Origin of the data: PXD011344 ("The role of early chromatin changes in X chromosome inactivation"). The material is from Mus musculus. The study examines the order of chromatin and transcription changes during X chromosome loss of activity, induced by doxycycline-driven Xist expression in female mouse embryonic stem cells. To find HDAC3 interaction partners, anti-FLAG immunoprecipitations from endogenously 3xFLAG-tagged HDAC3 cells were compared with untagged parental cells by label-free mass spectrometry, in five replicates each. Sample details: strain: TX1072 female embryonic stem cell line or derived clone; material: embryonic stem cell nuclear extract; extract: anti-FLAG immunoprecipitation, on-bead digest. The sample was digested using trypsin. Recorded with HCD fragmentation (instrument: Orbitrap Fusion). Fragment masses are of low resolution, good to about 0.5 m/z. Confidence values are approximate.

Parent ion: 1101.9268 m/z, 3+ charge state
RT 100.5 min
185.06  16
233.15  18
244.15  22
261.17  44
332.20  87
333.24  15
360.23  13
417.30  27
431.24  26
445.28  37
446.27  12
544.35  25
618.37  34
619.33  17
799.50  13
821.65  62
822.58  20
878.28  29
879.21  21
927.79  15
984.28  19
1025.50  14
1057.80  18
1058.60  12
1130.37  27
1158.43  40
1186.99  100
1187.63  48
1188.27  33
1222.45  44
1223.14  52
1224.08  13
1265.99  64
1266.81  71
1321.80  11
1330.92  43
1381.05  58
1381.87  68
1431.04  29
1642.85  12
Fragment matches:
- y2 +PK, 244.15
- y5 +PNY, 618.37
- y14++, 821.65
- y15++ +I, 878.28
- y16++ +V, 927.79
- y17++ +L, 984.28
- y18++ +F, 1057.80
- y21++ +GGS, 1158.43
- y22++ +G, 1186.99
- y23++ +A, 1222.45
- y24++ +S, 1265.99
- y26++ +TE, 1381.05
- b2 +FL, 261.17
- b3 +A, 332.20
- b4 +I, 445.28
- b5 +V, 544.35
- b24++, 1223.14
- a2, 233.15
- a4, 417.30
- b4 iso1, 446.27
- y5 iso1, 619.33
Putative IDs:
1) FLAIVTESAGGGSFLVIPLEQTGRIEPNYPK (confidence 99%)
Mods: none
Calculated monoisotopic mass: 3302.7551 Da
Intensity explained: 62%
Protein: Coronin-2B (Coro2b, Q8BH44)
Species: Mus musculus
Neutral mass: 3302.759 Da
Order taken from the database: F1-L2, T6-E7, G11-S13, P18-R24, I25-E26, P27-Y29, P30-K31